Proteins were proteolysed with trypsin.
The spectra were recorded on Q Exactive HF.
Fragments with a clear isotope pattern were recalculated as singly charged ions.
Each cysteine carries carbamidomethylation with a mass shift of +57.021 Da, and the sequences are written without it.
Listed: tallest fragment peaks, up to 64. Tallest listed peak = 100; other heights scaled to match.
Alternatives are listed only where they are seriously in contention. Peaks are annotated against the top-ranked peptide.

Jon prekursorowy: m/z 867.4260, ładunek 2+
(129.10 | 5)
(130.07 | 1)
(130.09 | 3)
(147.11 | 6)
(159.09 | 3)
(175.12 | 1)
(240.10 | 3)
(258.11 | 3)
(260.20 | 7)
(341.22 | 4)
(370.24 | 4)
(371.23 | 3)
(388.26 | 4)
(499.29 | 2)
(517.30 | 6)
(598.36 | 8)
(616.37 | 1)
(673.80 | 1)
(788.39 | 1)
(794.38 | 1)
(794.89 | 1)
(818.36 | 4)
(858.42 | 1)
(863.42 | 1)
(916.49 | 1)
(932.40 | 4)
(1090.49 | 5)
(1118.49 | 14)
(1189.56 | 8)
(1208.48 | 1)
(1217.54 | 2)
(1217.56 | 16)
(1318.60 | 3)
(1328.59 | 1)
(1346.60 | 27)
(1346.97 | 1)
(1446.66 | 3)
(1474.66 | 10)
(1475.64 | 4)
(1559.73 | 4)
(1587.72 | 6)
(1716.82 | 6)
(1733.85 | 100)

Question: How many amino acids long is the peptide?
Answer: It contains 15 residues.

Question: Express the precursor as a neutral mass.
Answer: 1732.837 Da, the result of (m/z minus 1.00728) times 2.

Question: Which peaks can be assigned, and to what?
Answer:
y1 +K 147.11
y2 +L 260.20
y3 +Q 388.26
y4 +E 517.30
y5 +V 616.37
y7 +NW 916.49
y13^2 788.39
b8 818.36
b9 +N 932.40
b10 +W 1118.49
b11 +V 1217.56
b12 +E 1346.60
b12^2 673.80
b13 +Q 1474.66
b14 +L 1587.72
b14^2 794.38
y1-H2O 129.10
y1-NH3 130.09
y3-H2O 370.24
y3-NH3 371.23
y4-H2O 499.29
y5-H2O 598.36
b12-H2O 1328.59
a10 1090.49
a11 1189.56
a12 1318.60
a13 1446.66
a14 1559.73
precursor-H2O^2 858.42
precursor 1733.85
internal-EQ-H2O 240.10
internal-EQ 258.11
imm. W 159.09

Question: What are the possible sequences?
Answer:
#1 ASSTAERDNWVEQLK - 0.99

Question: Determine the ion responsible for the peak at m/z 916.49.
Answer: m/z 916.49 is identified as y7, representing the last 7 residues (NWVEQLK), charge 1+.